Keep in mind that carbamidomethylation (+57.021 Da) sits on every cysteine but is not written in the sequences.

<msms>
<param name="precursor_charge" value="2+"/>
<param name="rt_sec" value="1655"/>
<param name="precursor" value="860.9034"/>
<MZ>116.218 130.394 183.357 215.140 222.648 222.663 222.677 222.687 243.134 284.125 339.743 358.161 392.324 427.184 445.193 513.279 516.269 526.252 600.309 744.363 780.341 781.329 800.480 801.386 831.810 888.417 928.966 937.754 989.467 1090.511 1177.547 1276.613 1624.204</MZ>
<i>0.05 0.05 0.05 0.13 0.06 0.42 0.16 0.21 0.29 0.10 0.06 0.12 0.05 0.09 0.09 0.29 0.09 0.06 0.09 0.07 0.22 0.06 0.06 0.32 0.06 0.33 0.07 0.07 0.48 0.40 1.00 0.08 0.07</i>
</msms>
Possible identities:
  LEDSVSTTSGGSSPGPSR [very strong, 99%]
Theoretical neutral mass: 1719.7911 Da | Error: +0.6 ppm | Source protein: Rap1 GTPase-activating protein 1 (RAP1GAP, P47736) | Precursor neutral mass: 1719.792 Da | Order not shown by the fragments: L1-E2, G11-S12, P14-R18
Ions assigned:
513.279  y(5)
600.309  y(6)
744.363  y(8)
801.386  y(9)
888.417  y(10)
989.467  y(11)
1090.511  y(12)
1177.547  y(13)
1276.613  y(14)
243.134  b(2)
358.161  b(3)
445.193  b(4)
427.184  b(4)-H2O
526.252  b(5)-H2O
215.140  a(2)

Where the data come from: The specimen is from Homo sapiens. Sample details: material: bladder tissue; method: LC-MS/MS, Q Exactive HF. Fragment ions were generated by HCD.